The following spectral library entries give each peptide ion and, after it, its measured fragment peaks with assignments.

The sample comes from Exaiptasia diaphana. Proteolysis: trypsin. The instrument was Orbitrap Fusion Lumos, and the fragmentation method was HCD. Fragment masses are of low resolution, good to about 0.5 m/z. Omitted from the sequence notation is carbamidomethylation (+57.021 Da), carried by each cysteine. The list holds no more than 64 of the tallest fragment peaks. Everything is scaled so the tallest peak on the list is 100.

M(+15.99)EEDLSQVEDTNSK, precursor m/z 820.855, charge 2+
129.07 39 y1-H2O+
130.08 20
141.11 21
147.11 23 y1+
158.01 15
184.95 18
186.10 18
216.03 17 y2-H2O+
234.14 20 y2+
245.02 15
249.07 35 a2+
258.11 19
259.15 20
277.06 51 b2+
314.05 16
342.08 18
348.11 19 y3+
406.07 30 b3+
449.13 29 y4+
457.06 17
521.04 41 b4+
522.07 23
564.20 43 y5+
614.91 16
634.19 15 b5+
640.12 14
646.67 15
657.68 16
675.26 16 y6-H2O+
693.23 62 y6+
694.22 25 y6+ iso1
703.36 20
710.95 13
714.12 17
723.38 14
743.30 15
752.37 14
754.18 15
756.40 13
757.24 29
766.18 14
773.21 14
780.20 18
788.53 17
789.43 33
792.35 52 y7+
793.32 21 y7+ iso1
803.18 29
812.17 23
813.02 19
823.50 15
856.23 14
903.28 20
904.27 16
920.32 19 y8+
921.34 18
990.27 15
1007.35 100 y9+
1008.38 56 y9+ iso1
1009.38 22
1120.42 30 y10+
1121.42 20 y10+ iso1
1235.40 22 y11+
1236.38 16 y11+ iso1
Match confidence: confident

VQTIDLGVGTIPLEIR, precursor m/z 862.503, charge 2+
117.10 10
120.05 13
129.11 19
136.04 11
159.05 15
175.06 19 y1+
183.08 11
187.09 14
200.10 12 a2+
201.09 11
211.09 15 b2-NH3+
212.04 13
215.10 12
216.13 12
228.09 41 b2+
229.07 13
230.09 10
242.10 10
244.09 9
258.07 10
270.08 13 y2-H2O+
284.13 10
285.12 9
286.10 10
288.15 26 y2+
298.11 10
311.11 27 b3-H2O+
312.11 14
329.14 32 b3+
330.16 18
356.09 9
357.12 10
385.24 9
417.18 9 y3+
424.13 10 b4-H2O+
425.17 9
440.23 9
441.12 10
442.16 9 b4+
458.11 10
539.30 12
557.15 9 b5+
610.28 17 y5-NH3+
611.24 10
627.29 51 y5+
628.26 18 y5+ iso1
740.34 13 y6+
841.41 12 y7+
853.36 11 precursor-H2O++
898.41 89 y8+
899.36 34 y8+ iso1
993.40 20
997.45 27 y9+
998.45 14 y9+ iso1
1036.42 9
1054.49 100 y10+
1055.49 53 y10+ iso1
1167.54 34 y11+
1168.56 18 y11+ iso1
1282.58 34 y12+
1283.55 21 y12+ iso1
1395.65 9 y13+
1496.69 11 y14+
1497.64 9 y14+ iso1
Match confidence: confident

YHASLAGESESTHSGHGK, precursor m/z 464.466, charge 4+
129.06 100 y1-H2O+
130.00 18
147.04 23 y1+
159.00 10
183.11 14
187.02 13 y2-NH3+ or b3++
204.06 10 y2+
226.14 13
228.14 13
244.16 19
301.23 13
358.23 10
367.05 9
372.07 17 b3+
395.19 9
405.90 12
407.89 13
414.95 10
424.08 17
427.20 10
429.36 14
430.25 10
431.04 13
432.21 25
433.22 9
437.01 10
441.07 17 b4-H2O+
442.21 10
443.06 12
443.96 12
446.34 9
447.20 21
450.02 10
454.11 9
455.45 23
456.47 53
458.21 25
459.10 22
460.03 10
471.26 10
473.21 14
485.07 11 y5+
504.53 10
513.82 30 y10++
544.32 11
554.32 12
558.25 11
559.41 12
572.19 18 b5+
573.14 9
586.20 15
587.25 16
588.24 11
589.06 12
590.07 11
606.83 14 y12++
633.47 10
643.32 14 b6+
644.30 10
701.28 66
702.26 38
800.38 31
801.36 20
810.28 12 y8+
Match confidence: confident

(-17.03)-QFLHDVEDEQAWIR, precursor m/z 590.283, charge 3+
120.07 26 F immonium
129.12 23
130.03 52
131.07 18
134.10 35
145.00 36
147.03 18
159.00 40 W immonium
175.09 34 y1+
189.06 18
191.04 51
200.09 42
201.09 27
229.17 18
242.08 19 b2-NH3+
245.03 26
258.04 19
278.09 29
287.06 49
288.15 55 y2+
328.26 22
348.26 24
379.11 19
400.09 29
401.10 25
466.17 19
474.21 80 y3+
475.20 25 y3+ iso1
483.17 58
484.15 52
485.15 21
501.14 33
502.13 20
509.18 20 b4+
545.25 100 y4+
546.24 39 y4+ iso1
547.53 38
572.25 19
573.21 25 y9++
596.23 46
597.24 49
624.20 50 b5+
625.14 20 b5+ iso1
644.86 19
656.27 25 y5-NH3+
673.26 46 y5+
674.26 27
701.34 20
723.27 67 b6+
724.24 33 b6+ iso1
756.83 23
765.94 46
768.25 21
769.37 18
821.23 57
839.27 19
852.26 49 b7+
853.26 27 b7+ iso1
886.38 19
887.37 28
967.31 67 b8+
968.26 40 b8+ iso1
1096.27 31 b9+
1097.30 20 b9+ iso1
Match confidence: confident